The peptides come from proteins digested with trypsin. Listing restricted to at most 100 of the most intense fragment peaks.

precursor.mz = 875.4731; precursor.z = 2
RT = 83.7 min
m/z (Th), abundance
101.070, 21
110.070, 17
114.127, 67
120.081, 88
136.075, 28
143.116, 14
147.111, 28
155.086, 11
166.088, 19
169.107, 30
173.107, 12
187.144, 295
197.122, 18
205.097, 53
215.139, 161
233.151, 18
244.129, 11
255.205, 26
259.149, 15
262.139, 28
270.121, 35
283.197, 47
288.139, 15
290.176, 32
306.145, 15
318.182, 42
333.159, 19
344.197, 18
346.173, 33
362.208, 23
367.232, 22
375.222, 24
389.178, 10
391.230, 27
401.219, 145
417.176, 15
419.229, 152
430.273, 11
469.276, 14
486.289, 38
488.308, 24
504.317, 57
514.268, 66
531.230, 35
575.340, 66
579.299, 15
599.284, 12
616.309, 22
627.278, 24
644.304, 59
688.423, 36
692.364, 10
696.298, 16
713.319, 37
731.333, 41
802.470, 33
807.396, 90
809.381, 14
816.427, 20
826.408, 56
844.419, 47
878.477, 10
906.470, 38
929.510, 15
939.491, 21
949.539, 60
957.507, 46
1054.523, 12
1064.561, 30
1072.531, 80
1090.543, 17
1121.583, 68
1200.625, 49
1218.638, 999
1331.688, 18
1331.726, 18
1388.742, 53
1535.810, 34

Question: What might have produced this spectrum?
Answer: TIFGLPGDFNLSLLDK
Match probability: 99%

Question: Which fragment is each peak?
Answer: 120.081 [Imm-F] | 147.111 [y1] | 187.144 [a2] | 205.097 [FG internal] | 215.139 [b2] | 244.129 [y2-H2O] | 262.139 [y2] | 318.182 [IFG internal] | 344.197 [b3-H2O] | 362.208 [b3] | 375.222 [y3] | 401.219 [b4-H2O] | 417.176 [PGDF internal] | 419.229 [b4] | 488.308 [y4] | 575.340 [y5] | 644.304 [PGDFNL internal] | 688.423 [y6] | 802.470 [y7] | 949.539 [y8] | 1064.561 [y9] | 1121.583 [y10] | 1200.625 [y11-H2O] | 1218.638 [y11] | 1331.726 [y12] | 1388.742 [y13] | 1535.810 [y14]

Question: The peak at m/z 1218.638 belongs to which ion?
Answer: m/z 1218.638 = y11; the last 11 residues (PGDFNLSLLDK), charge 1+.

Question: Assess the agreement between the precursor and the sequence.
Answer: Error -1.9 ppm vs. calculated m/z 875.4747.

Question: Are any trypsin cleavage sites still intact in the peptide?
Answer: No missed cleavages.